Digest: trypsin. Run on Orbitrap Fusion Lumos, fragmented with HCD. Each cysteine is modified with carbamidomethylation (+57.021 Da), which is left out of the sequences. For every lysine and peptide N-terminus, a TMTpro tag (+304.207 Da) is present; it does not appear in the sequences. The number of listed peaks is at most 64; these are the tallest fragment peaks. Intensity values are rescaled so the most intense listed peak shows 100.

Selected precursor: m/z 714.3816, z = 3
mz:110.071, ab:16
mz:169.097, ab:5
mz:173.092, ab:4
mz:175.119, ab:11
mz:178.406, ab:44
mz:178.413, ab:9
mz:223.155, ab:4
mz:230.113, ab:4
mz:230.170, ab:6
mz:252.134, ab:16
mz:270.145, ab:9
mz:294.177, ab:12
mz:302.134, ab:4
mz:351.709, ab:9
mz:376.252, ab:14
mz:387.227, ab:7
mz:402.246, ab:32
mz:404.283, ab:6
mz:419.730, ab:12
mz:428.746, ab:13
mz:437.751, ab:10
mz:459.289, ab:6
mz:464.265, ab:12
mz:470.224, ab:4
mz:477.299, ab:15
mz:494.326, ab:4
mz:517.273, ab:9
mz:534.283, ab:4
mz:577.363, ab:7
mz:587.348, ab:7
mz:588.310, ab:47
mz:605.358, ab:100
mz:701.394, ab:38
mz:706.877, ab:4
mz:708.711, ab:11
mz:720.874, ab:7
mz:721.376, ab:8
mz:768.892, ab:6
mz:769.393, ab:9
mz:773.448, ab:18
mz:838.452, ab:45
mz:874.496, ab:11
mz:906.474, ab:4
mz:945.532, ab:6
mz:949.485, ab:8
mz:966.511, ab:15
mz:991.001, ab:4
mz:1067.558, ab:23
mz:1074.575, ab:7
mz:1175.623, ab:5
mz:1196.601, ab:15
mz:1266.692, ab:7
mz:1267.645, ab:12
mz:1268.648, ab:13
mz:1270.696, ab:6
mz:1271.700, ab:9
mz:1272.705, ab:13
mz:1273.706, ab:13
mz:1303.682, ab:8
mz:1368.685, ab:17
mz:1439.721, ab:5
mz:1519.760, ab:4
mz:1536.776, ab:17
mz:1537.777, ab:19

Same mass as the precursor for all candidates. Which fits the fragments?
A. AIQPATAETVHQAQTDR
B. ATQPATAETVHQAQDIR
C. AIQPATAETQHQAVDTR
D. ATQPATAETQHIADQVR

Pick D, ATQPATAETQHIADQVR.

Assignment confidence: 0.99
Peak assignments: 110.071 [Imm-H]; 169.097 [int PA]; 173.092 [int AT]; 175.119 [y(1)]; 230.113 [int TQ]; 252.134 [int PAT-H2O]; 270.145 [int PAT]; 302.134 [int TAE]; 376.252 [b(1)]; 402.246 [y(3)]; 419.730 [y(7)++]; 459.289 [b(2)-H2O]; 470.224 [int PATAE]; 477.299 [b(2)]; 517.273 [y(4)]; 534.283 [y(9)++]; 577.363 [a(3)]; 587.348 [b(3)-H2O]; 588.310 [y(5)]; 605.358 [b(3)]; 701.394 [y(6)]; 708.711 [parent-NH3+++]; 720.874 [b(11)++]; 721.376 [b(11)++ isotope]; 768.892 [y(14)++]; 769.393 [y(14)++ isotope]; 773.448 [b(5)]; 838.452 [y(7)]; 874.496 [b(6)]; 945.532 [b(7)]; 949.485 [y(8)-NH3]; 966.511 [y(8)]; 1067.558 [y(9)]; 1074.575 [b(8)]; 1175.623 [b(9)]; 1196.601 [y(10)]; 1267.645 [y(11)]; 1268.648 [y(11) isotope]; 1303.682 [b(10)]; 1368.685 [y(12)]; 1439.721 [y(13)]; 1519.760 [y(14)-NH3]; 1536.776 [y(14)]; 1537.777 [y(14) isotope]